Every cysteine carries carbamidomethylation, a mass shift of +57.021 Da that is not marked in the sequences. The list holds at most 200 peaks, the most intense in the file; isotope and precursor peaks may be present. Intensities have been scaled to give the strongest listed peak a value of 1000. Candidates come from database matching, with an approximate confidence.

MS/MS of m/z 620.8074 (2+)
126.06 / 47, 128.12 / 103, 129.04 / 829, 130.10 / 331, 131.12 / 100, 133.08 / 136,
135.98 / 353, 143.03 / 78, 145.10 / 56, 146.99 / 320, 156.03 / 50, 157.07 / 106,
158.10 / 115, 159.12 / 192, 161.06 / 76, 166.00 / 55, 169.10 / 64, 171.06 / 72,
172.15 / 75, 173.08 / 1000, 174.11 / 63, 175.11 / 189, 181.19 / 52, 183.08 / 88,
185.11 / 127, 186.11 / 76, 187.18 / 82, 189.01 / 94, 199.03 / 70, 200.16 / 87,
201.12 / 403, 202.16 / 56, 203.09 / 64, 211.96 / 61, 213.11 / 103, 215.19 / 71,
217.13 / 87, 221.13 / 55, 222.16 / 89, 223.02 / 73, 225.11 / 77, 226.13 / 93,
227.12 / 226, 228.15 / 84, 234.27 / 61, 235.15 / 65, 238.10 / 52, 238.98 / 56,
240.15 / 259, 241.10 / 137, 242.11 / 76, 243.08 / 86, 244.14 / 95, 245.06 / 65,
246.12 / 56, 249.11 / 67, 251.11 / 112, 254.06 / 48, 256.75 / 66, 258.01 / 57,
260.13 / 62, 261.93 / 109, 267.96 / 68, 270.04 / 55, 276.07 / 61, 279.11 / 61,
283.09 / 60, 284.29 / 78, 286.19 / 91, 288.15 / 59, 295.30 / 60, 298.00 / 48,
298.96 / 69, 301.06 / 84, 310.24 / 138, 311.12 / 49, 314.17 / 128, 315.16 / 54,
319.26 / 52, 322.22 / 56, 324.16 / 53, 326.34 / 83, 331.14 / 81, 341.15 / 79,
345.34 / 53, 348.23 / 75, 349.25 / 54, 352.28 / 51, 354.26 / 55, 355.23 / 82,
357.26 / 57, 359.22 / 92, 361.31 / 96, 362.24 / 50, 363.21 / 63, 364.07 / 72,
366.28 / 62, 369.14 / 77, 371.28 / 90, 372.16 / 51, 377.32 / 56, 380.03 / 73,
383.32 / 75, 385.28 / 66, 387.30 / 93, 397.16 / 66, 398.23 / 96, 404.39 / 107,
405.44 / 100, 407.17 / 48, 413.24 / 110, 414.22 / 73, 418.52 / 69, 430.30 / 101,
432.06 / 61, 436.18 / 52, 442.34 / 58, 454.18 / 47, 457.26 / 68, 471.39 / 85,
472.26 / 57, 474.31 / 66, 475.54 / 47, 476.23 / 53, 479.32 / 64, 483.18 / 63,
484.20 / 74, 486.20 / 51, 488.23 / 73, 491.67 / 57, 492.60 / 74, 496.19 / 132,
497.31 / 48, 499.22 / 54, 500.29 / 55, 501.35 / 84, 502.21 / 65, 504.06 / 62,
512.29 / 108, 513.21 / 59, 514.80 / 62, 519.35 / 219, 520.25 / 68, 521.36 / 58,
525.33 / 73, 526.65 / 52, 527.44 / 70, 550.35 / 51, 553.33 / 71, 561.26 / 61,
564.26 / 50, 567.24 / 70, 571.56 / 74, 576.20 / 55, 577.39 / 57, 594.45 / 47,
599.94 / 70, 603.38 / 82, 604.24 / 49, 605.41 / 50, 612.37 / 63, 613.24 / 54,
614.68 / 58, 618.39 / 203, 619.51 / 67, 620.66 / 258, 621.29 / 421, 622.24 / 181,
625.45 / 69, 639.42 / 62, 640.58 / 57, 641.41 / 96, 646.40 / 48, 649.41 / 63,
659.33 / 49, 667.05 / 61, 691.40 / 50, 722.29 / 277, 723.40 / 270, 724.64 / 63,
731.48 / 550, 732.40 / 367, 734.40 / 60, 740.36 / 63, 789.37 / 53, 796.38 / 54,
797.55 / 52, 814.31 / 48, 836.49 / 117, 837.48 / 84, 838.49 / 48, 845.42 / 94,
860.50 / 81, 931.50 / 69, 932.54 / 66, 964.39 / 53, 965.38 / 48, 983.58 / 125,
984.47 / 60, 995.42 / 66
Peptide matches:
1. EKFNPEWYK | 0.99
Mods: none
Molecular formula: C60H81N13O16
Calculated mass: 1239.5924 Da
Precursor error: +6.3 ppm
Explained intensity: 17%
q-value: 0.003
From protein: Alkaline phosphodiesterase I (ENPP1, A0A0B8S088)
Precursor neutral mass: 1239.600 Da
Stretches of unproven order: E1-K2, P5-E6
Ions assigned:
129.04	y1-H2O
135.98	Y immonium
146.99	y1
159.12	W immonium
240.15	b2-H2O
258.01	b2
310.24	y2
387.30	b3-H2O
496.19	y3
497.31	y3 iso1
519.35	b4
520.25	b4 iso1
722.29	y5
836.49	y6
983.58	y7
984.47	y7 iso1

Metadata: Sampled organism(s): Sus scrofa domesticus. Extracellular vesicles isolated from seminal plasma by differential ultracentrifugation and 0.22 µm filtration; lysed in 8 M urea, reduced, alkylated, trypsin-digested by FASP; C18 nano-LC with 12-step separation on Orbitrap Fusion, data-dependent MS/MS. Sample details: strain: Yorkshire; material: seminal plasma extracellular vesicles; extract: ultracentrifugation-isolated vesicles, urea lysis, FASP trypsin digest. The peptides come from proteins digested with trypsin. For these measurements the instrument was Orbitrap Fusion and fragmentation was done by HCD. Fragments were measured at unit resolution, so match them within 0.5 m/z.